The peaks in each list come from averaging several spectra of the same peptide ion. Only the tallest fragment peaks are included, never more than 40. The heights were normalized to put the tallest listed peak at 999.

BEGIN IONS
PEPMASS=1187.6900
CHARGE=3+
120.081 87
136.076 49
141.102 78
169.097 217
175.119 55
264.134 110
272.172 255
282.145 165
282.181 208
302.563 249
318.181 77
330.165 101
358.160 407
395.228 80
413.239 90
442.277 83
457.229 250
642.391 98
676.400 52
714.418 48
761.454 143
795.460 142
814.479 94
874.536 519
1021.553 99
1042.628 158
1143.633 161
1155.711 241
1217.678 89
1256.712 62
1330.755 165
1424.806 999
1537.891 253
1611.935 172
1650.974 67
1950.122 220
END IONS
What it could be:
* (+42.01)-SDLVPKLPEPVLPALPTTILPAISELTASLGIPR, high
Formula: C165H278N38O48
Intensity explained: 69%
Bonds covered: 17 of 33
Order not fixed by the main ion series: S1-L3, P5-L7, P8-E9, P10-V11, P13-L15, P16-T18, P21-A22, S24-L26, T27-A28, S29-L30, G31-I32
Peak assignments: 141.102: internal PA-CO; 169.097: internal PA; 175.119: y(1); 272.172: y(2); 282.181: internal LPA; 330.165: a(3); 358.160: b(3); 413.239: internal LPTT; 442.277: y(4); 457.229: b(4); 642.391: y(6); 795.460: b(7); 814.479: y(8); 1021.553: b(9); 1143.633: y(11); 1217.678: b(11); 1256.712: y(12); 1330.755: b(12); 1424.806: y(14); 1537.891: y(15); 1611.935: b(15); 1650.974: y(16); 1950.122: y(19)

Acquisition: The analysed material came from Escherichia coli. Fragmented by HCD.